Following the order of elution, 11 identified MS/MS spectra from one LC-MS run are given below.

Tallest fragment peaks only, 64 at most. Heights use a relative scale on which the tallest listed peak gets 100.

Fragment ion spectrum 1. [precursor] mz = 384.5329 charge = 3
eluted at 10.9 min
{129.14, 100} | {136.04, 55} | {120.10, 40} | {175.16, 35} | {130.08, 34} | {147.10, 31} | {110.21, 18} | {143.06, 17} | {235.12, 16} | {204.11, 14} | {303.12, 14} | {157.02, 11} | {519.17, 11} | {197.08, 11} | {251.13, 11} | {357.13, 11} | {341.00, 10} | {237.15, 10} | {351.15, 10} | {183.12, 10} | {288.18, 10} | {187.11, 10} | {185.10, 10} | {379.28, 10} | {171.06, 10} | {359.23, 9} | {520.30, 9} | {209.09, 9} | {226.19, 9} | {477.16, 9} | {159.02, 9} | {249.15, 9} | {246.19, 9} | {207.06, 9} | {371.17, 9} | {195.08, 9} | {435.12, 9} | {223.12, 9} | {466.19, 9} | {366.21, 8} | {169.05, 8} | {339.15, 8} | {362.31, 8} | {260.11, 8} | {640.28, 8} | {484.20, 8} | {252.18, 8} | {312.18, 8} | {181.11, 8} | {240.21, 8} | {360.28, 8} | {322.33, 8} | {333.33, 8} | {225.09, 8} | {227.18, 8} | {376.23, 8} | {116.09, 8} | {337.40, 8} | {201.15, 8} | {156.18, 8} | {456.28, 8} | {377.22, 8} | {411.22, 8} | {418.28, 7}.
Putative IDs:
#1 KEHGSFYVGK, probability 0.99
Peak labels: 110.21: imm H | 120.10: imm F | 129.14: y1-H2O | 136.04: imm Y | 147.10: y1 | 187.11: y2-NH3 | 204.11: y2 | 240.21: b2-H2O | 303.12: y3 | 379.28: y7²⁺ | 466.19: y4

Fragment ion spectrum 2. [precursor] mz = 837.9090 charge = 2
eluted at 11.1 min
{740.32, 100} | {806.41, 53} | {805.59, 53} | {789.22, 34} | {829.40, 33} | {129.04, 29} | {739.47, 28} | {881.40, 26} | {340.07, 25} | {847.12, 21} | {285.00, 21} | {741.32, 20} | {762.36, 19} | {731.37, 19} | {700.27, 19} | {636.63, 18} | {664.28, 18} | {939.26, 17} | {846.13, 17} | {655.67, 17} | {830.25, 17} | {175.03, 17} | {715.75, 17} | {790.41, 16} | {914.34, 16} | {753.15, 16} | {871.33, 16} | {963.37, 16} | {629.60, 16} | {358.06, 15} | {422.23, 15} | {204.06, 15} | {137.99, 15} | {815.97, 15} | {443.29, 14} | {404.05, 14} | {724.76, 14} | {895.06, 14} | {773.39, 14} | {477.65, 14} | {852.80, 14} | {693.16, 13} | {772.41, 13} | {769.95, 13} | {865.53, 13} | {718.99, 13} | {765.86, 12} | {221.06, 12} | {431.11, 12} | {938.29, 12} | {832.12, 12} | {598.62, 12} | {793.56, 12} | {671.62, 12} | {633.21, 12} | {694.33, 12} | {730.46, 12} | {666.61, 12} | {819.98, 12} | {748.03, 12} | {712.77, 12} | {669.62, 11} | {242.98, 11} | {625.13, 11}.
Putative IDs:
#1 HM[Oxidation]HPNPVPGEM[Oxidation]AVVK, probability 0.90
Peak labels: 129.04: y1-H2O | 285.00: b2 | 404.05: b3-H2O | 422.23: b3 | 633.21: b5

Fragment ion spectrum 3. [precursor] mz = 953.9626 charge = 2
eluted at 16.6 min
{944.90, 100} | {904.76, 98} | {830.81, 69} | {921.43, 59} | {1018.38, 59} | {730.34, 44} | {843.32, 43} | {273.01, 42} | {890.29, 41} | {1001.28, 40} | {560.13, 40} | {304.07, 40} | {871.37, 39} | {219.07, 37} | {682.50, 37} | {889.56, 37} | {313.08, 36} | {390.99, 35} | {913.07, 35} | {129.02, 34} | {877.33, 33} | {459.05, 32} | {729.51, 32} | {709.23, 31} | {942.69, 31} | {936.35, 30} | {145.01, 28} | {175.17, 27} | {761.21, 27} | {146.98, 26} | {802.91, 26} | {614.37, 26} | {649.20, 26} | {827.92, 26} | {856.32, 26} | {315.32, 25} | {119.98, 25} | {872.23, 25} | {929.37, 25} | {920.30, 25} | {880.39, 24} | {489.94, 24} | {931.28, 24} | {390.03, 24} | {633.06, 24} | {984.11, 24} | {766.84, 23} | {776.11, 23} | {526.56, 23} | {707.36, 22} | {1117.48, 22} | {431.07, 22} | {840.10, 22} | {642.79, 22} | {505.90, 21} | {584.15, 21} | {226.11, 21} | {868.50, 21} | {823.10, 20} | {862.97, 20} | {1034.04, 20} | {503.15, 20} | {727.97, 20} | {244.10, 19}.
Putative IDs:
#1 FVGADGNEVELTDEQRK, probability 0.99
Peak labels: 129.02: y1-H2O | 146.98: y1 | 219.07: a2 | 304.07: b3 | 431.07: y3 | 489.94: b5 | 560.13: y4 | 709.23: y12²⁺ | 766.84: y13²⁺ | 776.11: y6 | 830.81: y15²⁺ | 880.39: y16²⁺ | 889.56: y7 | 944.90: precursor-H2O²⁺ | 1018.38: y8 or b10 | 1117.48: y9

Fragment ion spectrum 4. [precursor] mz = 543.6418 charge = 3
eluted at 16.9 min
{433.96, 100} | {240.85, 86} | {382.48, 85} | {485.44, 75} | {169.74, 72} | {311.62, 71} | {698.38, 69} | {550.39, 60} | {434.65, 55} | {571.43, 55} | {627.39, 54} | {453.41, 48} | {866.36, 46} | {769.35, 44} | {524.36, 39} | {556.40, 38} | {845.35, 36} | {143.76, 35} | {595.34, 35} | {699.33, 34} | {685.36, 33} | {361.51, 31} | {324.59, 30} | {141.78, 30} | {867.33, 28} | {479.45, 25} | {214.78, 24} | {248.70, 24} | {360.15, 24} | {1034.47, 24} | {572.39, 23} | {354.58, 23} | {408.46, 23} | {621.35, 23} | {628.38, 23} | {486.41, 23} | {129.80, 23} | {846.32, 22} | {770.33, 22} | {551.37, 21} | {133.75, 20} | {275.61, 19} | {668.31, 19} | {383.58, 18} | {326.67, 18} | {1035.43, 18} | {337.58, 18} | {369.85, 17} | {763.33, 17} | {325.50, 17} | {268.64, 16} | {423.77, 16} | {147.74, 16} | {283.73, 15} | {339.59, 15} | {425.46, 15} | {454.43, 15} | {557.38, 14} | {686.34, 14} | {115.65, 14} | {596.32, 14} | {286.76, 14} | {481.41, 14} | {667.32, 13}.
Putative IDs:
#1 AAAPAAAAPAPAAAAPAVAK, probability 0.90
Peak labels: 382.48: b10²⁺ | 433.96: y10²⁺ | 453.41: b6 | 454.43: b6 isotope | 485.44: y5 | 486.41: y5 isotope | 524.36: b7 | 556.40: y6 | 557.38: y6 isotope | 595.34: b8 | 596.32: b8 isotope | 621.35: b16²⁺ | 627.39: y7 | 628.38: y7 isotope | 698.38: y8 | 699.33: y8 isotope | 763.33: b10 | 769.35: y9 | 770.33: y9 isotope | 866.36: y10 | 867.33: y10 isotope | 1034.47: y12 | 1035.43: y12 isotope

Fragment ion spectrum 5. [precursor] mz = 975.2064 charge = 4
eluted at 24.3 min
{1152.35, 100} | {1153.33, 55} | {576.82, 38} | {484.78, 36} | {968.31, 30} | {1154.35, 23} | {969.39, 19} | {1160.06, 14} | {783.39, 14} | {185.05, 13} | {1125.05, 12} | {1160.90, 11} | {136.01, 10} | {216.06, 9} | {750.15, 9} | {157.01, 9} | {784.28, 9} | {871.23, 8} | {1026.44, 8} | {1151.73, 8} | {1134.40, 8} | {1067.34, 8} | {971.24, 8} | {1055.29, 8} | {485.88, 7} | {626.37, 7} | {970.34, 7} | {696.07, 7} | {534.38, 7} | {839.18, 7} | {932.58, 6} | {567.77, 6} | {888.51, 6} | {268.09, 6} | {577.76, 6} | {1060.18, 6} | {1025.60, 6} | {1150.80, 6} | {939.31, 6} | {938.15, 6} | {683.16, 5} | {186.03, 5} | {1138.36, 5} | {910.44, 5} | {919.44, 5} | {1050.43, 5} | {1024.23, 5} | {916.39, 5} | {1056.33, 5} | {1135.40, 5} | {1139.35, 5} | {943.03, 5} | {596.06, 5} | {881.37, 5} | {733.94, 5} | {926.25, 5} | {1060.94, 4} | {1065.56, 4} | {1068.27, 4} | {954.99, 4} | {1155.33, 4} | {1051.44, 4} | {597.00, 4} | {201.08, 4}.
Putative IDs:
#1 LSYSNMTSSPIPQGHQFDQEAITNVPSPSTSSTSSSK, probability 0.90
Peak labels: 136.01: imm Y | 201.08: b2 | 216.06: y2-H2O | 484.78: y10²⁺ | 576.82: y12²⁺ | 596.06: y6 | 683.16: y7 | 696.07: b6 | 871.23: y9 | 968.31: y10 | 969.39: y10 isotope | 971.24: b9 | 1055.29: y11 | 1056.33: y11 isotope | 1134.40: y12-H2O | 1152.35: y12 | 1153.33: y12 isotope | 1160.06: b21²⁺

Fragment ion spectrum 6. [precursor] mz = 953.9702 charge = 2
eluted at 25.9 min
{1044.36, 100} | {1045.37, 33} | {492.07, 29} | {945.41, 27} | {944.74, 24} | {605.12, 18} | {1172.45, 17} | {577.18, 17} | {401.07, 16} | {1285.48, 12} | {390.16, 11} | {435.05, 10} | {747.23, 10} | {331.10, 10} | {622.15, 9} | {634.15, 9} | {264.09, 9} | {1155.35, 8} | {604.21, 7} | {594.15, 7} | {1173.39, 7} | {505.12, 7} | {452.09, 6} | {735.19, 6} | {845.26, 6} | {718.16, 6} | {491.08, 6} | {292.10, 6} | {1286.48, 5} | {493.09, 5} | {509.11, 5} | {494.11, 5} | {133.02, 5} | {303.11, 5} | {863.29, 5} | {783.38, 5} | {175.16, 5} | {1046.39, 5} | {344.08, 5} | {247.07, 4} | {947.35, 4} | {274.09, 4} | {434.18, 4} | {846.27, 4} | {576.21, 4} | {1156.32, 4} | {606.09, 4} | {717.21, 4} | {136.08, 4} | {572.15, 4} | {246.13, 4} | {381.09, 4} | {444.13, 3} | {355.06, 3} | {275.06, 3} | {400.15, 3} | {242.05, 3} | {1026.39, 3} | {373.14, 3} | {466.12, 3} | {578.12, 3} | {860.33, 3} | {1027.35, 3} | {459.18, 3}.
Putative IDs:
#1 QYC[Carbamidomethyl]GILQPSLIEDTNR, probability 0.99
Peak labels: 136.08: imm Y | 264.09: a2 | 274.09: b2-H2O | 292.10: b2 | 373.14: y3-NH3 | 390.16: y3 | 434.18: b3-H2O | 435.05: b3-NH3 | 452.09: b3 | 491.08: b4-H2O | 492.07: b4-NH3 | 493.09: b4-NH3 isotope | 505.12: y4 | 509.11: b4 | 594.15: a5 | 604.21: b5-H2O | 605.12: b5-NH3 | 606.09: b5-NH3 isotope | 622.15: b5 | 634.15: y5 | 717.21: b6-H2O | 718.16: b6-NH3 | 735.19: b6 | 747.23: y6 | 845.26: b7-H2O | 860.33: y7 | 863.29: b7 | 944.74: precursor-H2O²⁺ | 947.35: y8 | 1026.39: y9-H2O | 1044.36: y9 | 1045.37: y9 isotope | 1155.35: y10-NH3 | 1156.32: y10-NH3 isotope | 1172.45: y10 | 1173.39: y10 isotope | 1285.48: y11 | 1286.48: y11 isotope

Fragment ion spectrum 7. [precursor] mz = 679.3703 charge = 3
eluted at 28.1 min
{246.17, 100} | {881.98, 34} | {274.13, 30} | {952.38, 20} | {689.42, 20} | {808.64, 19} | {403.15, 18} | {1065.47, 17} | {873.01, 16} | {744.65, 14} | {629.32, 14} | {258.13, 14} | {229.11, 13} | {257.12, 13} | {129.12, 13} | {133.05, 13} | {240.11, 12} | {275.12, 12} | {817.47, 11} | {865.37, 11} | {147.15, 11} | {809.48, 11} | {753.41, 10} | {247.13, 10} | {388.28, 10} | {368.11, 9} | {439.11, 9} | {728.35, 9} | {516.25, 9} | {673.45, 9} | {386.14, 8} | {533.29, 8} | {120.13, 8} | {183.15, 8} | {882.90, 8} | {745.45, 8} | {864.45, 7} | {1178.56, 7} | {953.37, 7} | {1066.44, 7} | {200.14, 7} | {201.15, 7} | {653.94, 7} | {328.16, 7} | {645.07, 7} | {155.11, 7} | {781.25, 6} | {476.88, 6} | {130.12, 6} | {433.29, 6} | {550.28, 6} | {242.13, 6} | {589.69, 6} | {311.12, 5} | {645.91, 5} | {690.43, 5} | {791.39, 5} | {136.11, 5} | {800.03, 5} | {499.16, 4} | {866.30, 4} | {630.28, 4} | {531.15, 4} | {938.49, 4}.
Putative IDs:
#1 C[Carbamidomethyl]LEQQAQILSHVLQLQK, probability 0.99
Peak labels: 133.05: a1 | 147.15: y1 | 246.17: a2 | 258.13: y2-NH3 | 274.13: b2 | 388.28: y3 | 403.15: b3 | 433.29: y7²⁺ | 476.88: y8²⁺ | 499.16: y4-NH3 | 516.25: y4 | 531.15: b4 | 533.29: y9²⁺ | 589.69: y10²⁺ | 629.32: y5 | 630.28: y5 isotope | 653.94: y11²⁺ | 673.45: precursor-H2O³⁺ | 689.42: y12²⁺ | 728.35: y6 | 753.41: y13²⁺ | 808.64: y14-H2O²⁺ | 817.47: y14²⁺ | 865.37: y7 | 866.30: y7 isotope | 881.98: y15²⁺ | 938.49: y16²⁺ | 952.38: y8 | 1065.47: y9 | 1178.56: y10

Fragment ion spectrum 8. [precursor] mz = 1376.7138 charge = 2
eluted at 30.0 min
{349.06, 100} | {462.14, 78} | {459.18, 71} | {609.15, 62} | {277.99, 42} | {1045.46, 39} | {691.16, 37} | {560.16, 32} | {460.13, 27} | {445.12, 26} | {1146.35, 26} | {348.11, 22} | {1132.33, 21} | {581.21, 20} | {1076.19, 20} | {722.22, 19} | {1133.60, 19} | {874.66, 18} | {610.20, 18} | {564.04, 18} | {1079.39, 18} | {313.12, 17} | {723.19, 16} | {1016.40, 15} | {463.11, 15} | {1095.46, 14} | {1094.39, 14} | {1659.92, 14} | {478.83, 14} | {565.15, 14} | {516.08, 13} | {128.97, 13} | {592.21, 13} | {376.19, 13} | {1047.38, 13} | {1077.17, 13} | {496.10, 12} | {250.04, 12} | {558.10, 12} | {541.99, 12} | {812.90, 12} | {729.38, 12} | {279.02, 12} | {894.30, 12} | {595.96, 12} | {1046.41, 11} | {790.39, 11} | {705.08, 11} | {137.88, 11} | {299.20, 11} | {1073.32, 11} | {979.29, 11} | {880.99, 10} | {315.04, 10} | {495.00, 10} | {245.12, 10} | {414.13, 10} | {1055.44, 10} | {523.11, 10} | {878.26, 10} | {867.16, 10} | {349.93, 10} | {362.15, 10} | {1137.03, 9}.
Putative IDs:
#1 NYALFIGDTVLVGEQSPASVMTPSKK, probability 0.99
Peak labels: 128.97: y1-H2O | 250.04: a2 | 277.99: b2 | 349.06: b3 | 362.15: y3 | 445.12: b4-NH3 | 459.18: y4 | 460.13: y4 isotope | 462.14: b4 | 463.11: b4 isotope | 560.16: y5 | 581.21: a5 | 592.21: b5-NH3 | 609.15: b5 | 610.20: b5 isotope | 691.16: y6 | 722.22: b6 | 790.39: y7 | 894.30: b8 | 1016.40: y20²⁺ | 1045.46: y10 | 1046.41: y10 isotope | 1094.39: b10 | 1132.33: y11

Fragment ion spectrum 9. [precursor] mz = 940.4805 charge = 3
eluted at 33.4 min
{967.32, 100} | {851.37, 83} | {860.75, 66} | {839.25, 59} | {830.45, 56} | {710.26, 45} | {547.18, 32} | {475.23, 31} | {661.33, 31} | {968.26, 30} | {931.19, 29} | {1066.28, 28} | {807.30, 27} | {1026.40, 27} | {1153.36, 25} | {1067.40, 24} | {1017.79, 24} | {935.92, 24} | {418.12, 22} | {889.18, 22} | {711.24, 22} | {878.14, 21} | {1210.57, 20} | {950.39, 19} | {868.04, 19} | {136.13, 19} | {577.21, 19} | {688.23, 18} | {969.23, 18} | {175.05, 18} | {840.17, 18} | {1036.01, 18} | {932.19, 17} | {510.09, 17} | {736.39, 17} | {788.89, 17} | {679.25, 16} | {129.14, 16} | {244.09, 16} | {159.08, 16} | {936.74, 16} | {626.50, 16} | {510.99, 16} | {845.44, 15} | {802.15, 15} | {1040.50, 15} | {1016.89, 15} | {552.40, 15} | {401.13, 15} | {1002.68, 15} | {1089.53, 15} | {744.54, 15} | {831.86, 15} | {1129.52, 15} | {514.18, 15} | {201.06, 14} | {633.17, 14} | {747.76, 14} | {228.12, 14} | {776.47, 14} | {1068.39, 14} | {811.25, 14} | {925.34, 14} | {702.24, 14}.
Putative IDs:
#1 QGDHFTLSGPLVLEIWGIENAHVMR, probability 0.90
Peak labels: 159.08: imm W | 175.05: y1 | 577.21: b11²⁺ | 710.26: y6-NH3 | 711.24: y6-NH3 isotope | 747.76: b14²⁺ | 839.25: b23³⁺ or y7-NH3 | 925.34: b9-H2O | 967.32: y17²⁺ | 1026.40: y9 | 1040.50: b10

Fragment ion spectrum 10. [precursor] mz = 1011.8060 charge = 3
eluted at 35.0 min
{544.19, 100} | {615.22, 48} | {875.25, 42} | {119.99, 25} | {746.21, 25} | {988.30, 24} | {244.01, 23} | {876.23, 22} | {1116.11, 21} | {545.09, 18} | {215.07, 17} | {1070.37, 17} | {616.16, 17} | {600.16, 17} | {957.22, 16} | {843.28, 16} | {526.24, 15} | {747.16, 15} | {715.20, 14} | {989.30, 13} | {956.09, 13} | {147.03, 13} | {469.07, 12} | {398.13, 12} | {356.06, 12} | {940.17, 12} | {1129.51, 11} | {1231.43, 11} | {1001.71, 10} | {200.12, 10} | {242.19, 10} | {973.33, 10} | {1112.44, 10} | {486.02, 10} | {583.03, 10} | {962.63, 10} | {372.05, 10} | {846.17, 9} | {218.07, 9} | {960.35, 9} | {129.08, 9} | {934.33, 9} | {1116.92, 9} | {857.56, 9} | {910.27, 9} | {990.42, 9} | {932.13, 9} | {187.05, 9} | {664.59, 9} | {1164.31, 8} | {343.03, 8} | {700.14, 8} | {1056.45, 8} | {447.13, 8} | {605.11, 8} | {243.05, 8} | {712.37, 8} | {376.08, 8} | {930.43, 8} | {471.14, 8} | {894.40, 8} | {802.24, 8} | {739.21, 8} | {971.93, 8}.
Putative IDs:
#1 NLQDEDQNLEEIFDVDQLEMAPTQAK, probability 0.99
Peak labels: 119.99: imm F | 147.03: y1 | 200.12: a2 or y2-H2O | 218.07: y2 | 356.06: b3 | 447.13: y4 | 471.14: b4 | 544.19: y5 | 545.09: y5 isotope | 600.16: b5 | 615.22: y6 | 616.16: y6 isotope | 715.20: b6 | 746.21: y7 | 747.16: y7 isotope | 843.28: b7 | 875.25: y8 | 876.23: y8 isotope | 957.22: b8 | 988.30: y9 | 989.30: y9 isotope | 1070.37: b9 | 1231.43: y11

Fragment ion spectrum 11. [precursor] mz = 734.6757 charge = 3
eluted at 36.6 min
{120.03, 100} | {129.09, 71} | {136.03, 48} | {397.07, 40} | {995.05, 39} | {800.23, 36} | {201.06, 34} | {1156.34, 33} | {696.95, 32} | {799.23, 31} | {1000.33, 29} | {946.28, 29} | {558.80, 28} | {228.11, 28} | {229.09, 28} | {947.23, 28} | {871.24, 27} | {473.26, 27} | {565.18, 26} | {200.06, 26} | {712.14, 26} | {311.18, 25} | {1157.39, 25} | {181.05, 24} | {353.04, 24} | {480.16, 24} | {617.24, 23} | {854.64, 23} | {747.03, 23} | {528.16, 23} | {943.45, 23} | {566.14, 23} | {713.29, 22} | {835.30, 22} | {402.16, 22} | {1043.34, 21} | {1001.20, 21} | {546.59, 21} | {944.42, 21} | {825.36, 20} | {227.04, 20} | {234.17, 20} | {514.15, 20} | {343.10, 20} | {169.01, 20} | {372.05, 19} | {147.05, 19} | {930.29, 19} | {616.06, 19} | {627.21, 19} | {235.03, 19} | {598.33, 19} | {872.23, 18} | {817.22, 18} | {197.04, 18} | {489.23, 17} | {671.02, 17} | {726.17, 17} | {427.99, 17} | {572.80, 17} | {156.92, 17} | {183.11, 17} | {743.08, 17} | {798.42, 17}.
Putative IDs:
#1 NLDC[Carbamidomethyl]IMSIVGVEEDVMYSK, probability 0.99
Peak labels: 136.03: imm Y | 147.05: y1 | 200.06: a2 | 228.11: b2 | 234.17: y2 | 343.10: b3 | 397.07: y3 | 528.16: y4 | 616.06: b5 | 627.21: y5 | 817.22: b7-NH3 | 871.24: y7 | 872.23: y7 isotope | 930.29: y16²⁺ or b8-NH3 | 1000.33: y8 | 1001.20: y8 isotope | 1156.34: y10 | 1157.39: y10 isotope

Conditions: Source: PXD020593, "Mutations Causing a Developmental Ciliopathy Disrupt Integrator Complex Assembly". The study covers Drosophila melanogaster and Homo sapiens. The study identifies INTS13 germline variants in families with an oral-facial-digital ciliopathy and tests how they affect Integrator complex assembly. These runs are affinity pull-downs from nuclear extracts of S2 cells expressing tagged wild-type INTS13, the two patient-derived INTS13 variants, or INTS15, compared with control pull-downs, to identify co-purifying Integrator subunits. Conditions of this sample: strain: S2. Cleaved with trypsin. Run on Orbitrap Fusion. Fragment masses are of low resolution, good to about 0.5 m/z.